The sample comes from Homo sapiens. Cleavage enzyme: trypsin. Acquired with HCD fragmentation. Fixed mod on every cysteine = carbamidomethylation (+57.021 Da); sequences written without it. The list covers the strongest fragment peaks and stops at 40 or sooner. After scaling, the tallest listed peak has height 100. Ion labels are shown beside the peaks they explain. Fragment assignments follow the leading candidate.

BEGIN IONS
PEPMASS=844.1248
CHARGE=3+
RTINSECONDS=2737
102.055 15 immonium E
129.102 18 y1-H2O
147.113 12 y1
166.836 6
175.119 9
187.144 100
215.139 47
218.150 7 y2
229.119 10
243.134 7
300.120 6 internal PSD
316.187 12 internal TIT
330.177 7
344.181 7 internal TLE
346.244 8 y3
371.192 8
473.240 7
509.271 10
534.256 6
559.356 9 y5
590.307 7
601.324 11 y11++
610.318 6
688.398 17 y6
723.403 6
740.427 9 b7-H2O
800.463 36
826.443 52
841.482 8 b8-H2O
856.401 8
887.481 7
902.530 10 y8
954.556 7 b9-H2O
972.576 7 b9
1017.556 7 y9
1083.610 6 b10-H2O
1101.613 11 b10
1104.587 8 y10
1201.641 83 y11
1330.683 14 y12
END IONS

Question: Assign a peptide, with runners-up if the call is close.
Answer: (carb)-TLTGKTITLEVEPSDTIENVKAK, very likely, 90%; TLTGK(carb)TITLEVEPSDTIENVKAK, long shot, 10%

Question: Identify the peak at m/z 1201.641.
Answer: m/z 1201.641 = y11; the last 11 residues (PSDTIENVKAK), charge 1+.

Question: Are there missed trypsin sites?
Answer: The count is 2, after K5 and K21.